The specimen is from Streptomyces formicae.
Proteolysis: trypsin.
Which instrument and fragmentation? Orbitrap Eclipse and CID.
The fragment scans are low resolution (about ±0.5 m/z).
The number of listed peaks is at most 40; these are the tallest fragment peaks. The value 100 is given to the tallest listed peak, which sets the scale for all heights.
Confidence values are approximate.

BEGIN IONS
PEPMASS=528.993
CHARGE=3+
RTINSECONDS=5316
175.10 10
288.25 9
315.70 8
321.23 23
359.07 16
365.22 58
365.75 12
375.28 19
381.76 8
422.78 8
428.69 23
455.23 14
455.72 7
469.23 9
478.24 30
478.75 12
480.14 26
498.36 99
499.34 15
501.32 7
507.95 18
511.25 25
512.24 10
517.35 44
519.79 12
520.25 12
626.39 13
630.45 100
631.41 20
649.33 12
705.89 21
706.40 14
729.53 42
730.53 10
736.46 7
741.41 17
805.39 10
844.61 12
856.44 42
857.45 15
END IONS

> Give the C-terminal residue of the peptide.
R = arginine.

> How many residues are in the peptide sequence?
11 residues long.

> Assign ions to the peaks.
y1 +R 175.10
y2 +L 288.25
y4 +PL 498.36
y5 +Q 626.39
y6 +D 741.41
y7 +D 856.44
y7^2+ 428.69
y8^2+ +V 478.24
b2 +(+304.21)-VL 517.35
b3 +L 630.45
b3^2+ 315.70
b4 +V 729.53
b4^2+ 365.22
b5 +D 844.61
b5^2+ 422.78
b9^2+ 649.33
b10^2+ +L 705.89
y8-18^2+ 469.23
b3 iso1 631.41
b4 iso1 730.53
y7 iso1 857.45

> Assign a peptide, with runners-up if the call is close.
(+304.21)-VLLVDDQPLLR
Estimated probability: 90%
Close rivals: (+304.21)-VLLVDDQPLIR 5%
The sequence fits with Ile and with Leu.

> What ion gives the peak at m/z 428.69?
m/z 428.69, ion y7^2+, the last 7 residues (DDQPLLR), charge 2+.

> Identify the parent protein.
Response regulator transcription factor (J4032_24010, A0ABY3WPU1), residues 5 to 15; the same sequence is also encoded elsewhere (other genes: 2).

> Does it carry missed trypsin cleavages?
Missed sites: 0.